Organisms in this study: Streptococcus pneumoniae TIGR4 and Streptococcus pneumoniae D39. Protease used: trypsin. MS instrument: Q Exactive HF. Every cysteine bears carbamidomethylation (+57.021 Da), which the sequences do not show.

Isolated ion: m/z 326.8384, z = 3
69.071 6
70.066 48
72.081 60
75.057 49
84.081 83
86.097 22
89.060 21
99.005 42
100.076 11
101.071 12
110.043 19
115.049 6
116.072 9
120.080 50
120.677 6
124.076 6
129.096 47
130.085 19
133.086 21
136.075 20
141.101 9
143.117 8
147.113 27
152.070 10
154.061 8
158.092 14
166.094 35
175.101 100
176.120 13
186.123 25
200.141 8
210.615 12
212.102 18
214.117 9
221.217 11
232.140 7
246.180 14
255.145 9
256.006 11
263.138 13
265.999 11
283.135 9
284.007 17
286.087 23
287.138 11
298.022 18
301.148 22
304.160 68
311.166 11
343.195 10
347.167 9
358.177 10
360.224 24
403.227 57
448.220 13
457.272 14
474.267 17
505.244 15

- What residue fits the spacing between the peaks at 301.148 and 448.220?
  The separation is 147.072, consistent with phenylalanine (F) at residue mass 147.068.

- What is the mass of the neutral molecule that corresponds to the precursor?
  That works out to 977.493 Da: (m/z − 1.00728) × 3.

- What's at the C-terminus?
  Arginine, i.e. R.

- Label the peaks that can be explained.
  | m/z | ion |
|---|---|
| 304.160 | y(2) +ER |
| 403.227 | y(3) +V |
| 474.267 | y(4) +A |
| 186.123 | b(2) +KG |
| 301.148 | b(3) +D |
| 448.220 | b(4) +F |
| 505.244 | b(5) +G |
| 158.092 | y(1)-NH3 |
| 287.138 | y(2)-NH3 |
| 283.135 | b(3)-H2O |
| 72.081 | Imm-V |
| 84.081 | Imm-K-NH3 |
| 120.080 | Imm-F |

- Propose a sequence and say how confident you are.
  {"KGDFGAVER": "99%"}

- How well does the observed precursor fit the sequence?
  The error is +0.3 ppm relative to the theoretical m/z of 326.8383.

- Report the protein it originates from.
  PTS system, mannose-specific IIC component (manM, A0A0H2ZNJ8, Streptococcus pneumoniae), residues 132 to 140.